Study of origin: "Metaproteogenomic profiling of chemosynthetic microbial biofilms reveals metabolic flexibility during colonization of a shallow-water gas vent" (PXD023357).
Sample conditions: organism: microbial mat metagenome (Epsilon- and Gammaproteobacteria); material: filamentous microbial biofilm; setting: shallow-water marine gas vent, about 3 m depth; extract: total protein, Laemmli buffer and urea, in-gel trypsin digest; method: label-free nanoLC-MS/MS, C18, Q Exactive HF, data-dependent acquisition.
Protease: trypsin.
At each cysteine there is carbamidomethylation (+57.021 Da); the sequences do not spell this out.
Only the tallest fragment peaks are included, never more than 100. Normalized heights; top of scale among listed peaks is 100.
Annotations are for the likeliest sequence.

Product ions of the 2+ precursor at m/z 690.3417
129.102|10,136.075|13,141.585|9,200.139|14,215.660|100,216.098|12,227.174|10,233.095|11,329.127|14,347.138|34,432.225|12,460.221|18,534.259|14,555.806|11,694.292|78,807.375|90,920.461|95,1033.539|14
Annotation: [(534.259, "y6"), (694.292, "y7"), (807.375, "y8"), (920.461, "y9"), (1033.539, "y10"), (233.095, "b2"), (347.138, "b3"), (460.221, "b4"), (329.127, "b3-H2O"), (432.225, "a4"), (216.098, "internal TN"), (227.174, "internal II")]
Putative peptide: MTNIILCGGSGTR, probability 99%
Mods: only the fixed ones
Elemental formula: C55H98N18O19S2
Monoisotopic mass: 1378.6697 Da
Share of listed intensity explained: 72%
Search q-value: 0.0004
Residues whose order the peaks leave open: M1-T2, G8-R13